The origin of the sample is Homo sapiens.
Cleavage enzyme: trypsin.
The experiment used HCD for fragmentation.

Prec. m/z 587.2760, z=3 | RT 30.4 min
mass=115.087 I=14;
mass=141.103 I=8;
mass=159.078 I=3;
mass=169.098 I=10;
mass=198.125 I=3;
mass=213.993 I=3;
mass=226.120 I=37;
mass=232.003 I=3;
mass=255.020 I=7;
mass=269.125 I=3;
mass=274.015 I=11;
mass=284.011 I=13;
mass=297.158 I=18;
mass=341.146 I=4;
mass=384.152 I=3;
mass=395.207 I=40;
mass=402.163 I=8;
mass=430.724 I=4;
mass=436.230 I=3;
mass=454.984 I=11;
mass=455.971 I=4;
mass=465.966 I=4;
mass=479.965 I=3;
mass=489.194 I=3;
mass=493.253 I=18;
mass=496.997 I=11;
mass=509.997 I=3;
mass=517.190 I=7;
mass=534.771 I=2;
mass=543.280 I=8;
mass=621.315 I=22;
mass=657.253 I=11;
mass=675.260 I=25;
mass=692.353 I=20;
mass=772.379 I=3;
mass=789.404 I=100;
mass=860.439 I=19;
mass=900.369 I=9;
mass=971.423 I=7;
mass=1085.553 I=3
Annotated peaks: 436.230 y3 +NFR; 493.253 y4 +G; 621.315 y5 +Q; 692.353 y6 +A; 789.404 y7 +P; 395.207 y7^2; 860.439 y8 +A; 430.724 y8^2; 1085.553 y10 +PQ; 543.280 y10^2; 159.078 b2 +AS; 402.163 b4 +QD; 489.194 b5 +S; 675.260 b7 +AD; 900.369 b9 +PQ; 971.423 b10 +A; 772.379 y7-NH3; 534.771 y10-NH3^2; 269.125 b3-H2O; 384.152 b4-H2O; 657.253 b7-H2O; 141.103 internal-AP-CO; 169.098 internal-AP; 198.125 internal-PQ-CO; 226.120 internal-PQ; 297.158 internal-PQA; 341.146 internal-DPQ
Ranking:
- ASQDSADPQAPAQGNFR: 0.99
Modifications: none
Formula: C72H110N24O28
Matched intensity: 81%
Bonds covered: 10 of 16
Species: Homo sapiens
Residues the ladder does not order: A1-S2, Q3-D4, A6-D7, P8-Q9, N15-R17